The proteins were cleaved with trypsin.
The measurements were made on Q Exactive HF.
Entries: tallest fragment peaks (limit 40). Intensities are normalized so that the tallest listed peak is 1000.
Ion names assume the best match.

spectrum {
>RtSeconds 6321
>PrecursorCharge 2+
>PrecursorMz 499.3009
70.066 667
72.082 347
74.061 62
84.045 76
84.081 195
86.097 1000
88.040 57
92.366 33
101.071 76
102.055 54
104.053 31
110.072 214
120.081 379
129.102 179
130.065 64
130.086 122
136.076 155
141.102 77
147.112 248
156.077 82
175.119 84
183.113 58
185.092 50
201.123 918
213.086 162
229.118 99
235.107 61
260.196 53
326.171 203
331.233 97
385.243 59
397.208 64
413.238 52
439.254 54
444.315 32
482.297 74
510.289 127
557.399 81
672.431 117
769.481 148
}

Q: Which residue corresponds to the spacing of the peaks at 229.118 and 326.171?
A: A residue mass of 97.053, that of proline (P), matches the observed gap of 97.053.

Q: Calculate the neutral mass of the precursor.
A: Result 996.587 Da; calc: (m/z − 1.00728) × 2.

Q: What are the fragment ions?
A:
147.112	y1
260.196	y2
331.233	y3
444.315	y4
557.399	y5
672.431	y6
769.481	y7
385.243	y7^2+
229.118	b2
326.171	b3
129.102	y1-18
130.086	y1-17
88.040	a1
201.123	a2
185.092	int PD-28
213.086	int PD
413.238	int DLIA
439.254	int LPDL
510.289	int PDLIA
70.066	P immonium
84.081	K-17 immonium
86.097	L/I immonium

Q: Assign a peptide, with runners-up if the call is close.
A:
1. DLPDLIAIK: 99%

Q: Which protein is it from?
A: Probable N-acetyl-gamma-glutamyl-phosphate reductase, chloroplastic (LOC100788347, I1KL32), residues 100 to 108 (other genes whose proteins hold it: 1).

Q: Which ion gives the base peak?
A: That peak, m/z 86.097, is L/I immonium: the immonium ion of leucine or isoleucine.

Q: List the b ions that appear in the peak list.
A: b2 and b3.